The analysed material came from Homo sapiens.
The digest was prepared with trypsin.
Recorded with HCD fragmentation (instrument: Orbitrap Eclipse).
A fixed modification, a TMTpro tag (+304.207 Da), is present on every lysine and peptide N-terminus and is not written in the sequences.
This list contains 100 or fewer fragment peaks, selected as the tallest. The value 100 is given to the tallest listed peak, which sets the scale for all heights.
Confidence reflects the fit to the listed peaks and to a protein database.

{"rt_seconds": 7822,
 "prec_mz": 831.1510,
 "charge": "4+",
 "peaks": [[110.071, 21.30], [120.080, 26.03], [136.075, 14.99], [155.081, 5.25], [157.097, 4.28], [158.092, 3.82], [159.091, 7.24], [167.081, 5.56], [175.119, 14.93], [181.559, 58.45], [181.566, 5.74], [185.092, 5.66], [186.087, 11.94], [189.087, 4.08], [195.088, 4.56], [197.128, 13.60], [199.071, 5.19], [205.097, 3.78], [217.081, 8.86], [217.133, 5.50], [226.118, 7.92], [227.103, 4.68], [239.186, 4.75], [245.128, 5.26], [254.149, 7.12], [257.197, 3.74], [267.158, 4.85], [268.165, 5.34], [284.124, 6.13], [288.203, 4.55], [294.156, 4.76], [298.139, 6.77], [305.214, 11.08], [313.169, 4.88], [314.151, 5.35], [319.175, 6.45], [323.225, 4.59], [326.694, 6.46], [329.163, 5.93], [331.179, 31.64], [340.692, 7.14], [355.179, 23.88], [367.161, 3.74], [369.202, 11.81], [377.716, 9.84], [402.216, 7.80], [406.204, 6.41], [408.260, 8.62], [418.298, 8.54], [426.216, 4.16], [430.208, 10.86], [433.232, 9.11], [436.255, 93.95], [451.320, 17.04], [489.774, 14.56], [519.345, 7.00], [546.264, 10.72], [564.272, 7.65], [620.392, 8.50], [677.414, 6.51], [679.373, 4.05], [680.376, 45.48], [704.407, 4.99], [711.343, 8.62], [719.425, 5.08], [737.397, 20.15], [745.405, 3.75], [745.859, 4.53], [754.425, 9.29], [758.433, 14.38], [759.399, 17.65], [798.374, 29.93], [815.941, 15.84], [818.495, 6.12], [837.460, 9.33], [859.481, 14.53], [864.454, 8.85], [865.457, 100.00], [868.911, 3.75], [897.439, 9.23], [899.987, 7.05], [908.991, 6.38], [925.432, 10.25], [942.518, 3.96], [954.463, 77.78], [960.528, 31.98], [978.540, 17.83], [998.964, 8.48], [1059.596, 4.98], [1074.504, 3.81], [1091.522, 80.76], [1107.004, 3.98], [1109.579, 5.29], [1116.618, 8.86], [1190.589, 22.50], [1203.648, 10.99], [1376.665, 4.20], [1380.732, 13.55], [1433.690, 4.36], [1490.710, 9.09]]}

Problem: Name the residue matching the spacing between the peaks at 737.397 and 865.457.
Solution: gap=128.060; residue=glutamine (Q); residue mass=128.059

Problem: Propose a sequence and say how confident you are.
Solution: MPFGQLMSEFGGSGTGGWVHGVSFSASGSR
Reliability: 0.99
Alternatives: -

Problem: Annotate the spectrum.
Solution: immonium H at 110.071, immonium F at 120.080, int(GV) at 157.097, y1-NH3 at 158.092, immonium W at 159.091, y1 at 175.119, int(GQ) at 186.087, int(SE-CO) at 189.087, int(HG) at 195.088, int(SE-H2O) at 199.071, int(FG) at 205.097, int(SE) at 217.081, int(PF-CO) at 217.133, int(PF) at 245.128, int(VHG) at 294.156, tag ion at 305.214, y3 at 319.175, y4 at 406.204, a1 at 408.260, int(PFGQ) at 430.208, b1 at 436.255, y11^2 at 546.264, y6 at 564.272, b3 at 680.376, y7 at 711.343, b4 at 737.397, y15^2 at 745.859, y8 at 798.374, a5 at 837.460, b5 at 865.457, y9 at 897.439, y20^2 at 925.432, y10 at 954.463, b6-H2O at 960.528, b6 at 978.540, y21^2 at 998.964, y11-NH3 at 1074.504, y11 at 1091.522, y23^2 at 1107.004, b7 at 1109.579, y12 at 1190.589, y13 at 1376.665, y14 at 1433.690, y15 at 1490.710